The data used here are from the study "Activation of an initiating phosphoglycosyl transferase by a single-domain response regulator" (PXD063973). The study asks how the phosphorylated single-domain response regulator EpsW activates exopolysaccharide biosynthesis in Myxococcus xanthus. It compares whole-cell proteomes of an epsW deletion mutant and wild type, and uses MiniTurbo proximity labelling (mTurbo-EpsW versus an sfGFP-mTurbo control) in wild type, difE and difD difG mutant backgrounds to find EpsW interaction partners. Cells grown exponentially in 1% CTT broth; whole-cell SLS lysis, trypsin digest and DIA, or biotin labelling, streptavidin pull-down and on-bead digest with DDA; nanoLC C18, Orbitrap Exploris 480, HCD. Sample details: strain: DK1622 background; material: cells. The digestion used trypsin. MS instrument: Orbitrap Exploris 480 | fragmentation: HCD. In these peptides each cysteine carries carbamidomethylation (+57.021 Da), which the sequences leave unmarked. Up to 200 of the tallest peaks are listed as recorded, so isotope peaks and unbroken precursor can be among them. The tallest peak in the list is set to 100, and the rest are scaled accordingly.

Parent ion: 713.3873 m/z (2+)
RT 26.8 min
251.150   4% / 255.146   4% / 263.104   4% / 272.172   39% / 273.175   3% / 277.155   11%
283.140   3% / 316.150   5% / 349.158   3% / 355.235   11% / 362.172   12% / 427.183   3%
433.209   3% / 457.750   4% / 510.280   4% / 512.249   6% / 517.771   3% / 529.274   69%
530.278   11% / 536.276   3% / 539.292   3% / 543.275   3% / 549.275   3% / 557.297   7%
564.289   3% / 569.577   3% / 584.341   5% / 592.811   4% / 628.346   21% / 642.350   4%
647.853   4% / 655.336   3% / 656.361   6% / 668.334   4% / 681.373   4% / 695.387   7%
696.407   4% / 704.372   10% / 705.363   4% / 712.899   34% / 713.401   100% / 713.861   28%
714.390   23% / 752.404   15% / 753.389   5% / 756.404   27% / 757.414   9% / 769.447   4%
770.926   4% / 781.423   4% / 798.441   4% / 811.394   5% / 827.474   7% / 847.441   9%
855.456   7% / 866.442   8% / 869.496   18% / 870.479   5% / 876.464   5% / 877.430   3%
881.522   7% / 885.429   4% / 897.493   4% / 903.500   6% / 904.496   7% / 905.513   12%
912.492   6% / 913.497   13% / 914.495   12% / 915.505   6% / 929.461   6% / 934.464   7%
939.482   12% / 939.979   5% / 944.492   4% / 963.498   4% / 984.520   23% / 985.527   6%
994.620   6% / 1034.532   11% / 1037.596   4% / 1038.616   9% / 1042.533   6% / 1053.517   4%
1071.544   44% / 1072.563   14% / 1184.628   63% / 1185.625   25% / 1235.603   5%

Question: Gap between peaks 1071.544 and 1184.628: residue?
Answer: For a gap of 113.084, the match is leucine or isoleucine (L/I), with residue mass 113.084.

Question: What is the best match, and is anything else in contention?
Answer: LQLSDLQVPGAER (confident)

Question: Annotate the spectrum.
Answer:
529.274,y5
1184.628,y11
1071.544,y10
756.404,y7
1185.625,y11 isotope
984.520,y9
628.346,y6
869.496,y8
530.278,y5 isotope
355.235,b3
1034.532,b10-NH3
704.372,parent-H2O++
757.414,y7 isotope
557.297,b5
985.527,y9 isotope
512.249,y5-NH3
316.150,internal LSD
798.441,b7
781.423,b7-NH3
897.493,b8
1053.517,y10-H2O
647.853,y12-H2O++
592.811,y11++
536.276,y10++
539.292,b5-H2O

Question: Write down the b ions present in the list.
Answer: b3, b5, b7 and b8.

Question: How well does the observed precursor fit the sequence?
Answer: The calculated m/z equals 713.3884; accordingly, the error equals -1.6 ppm.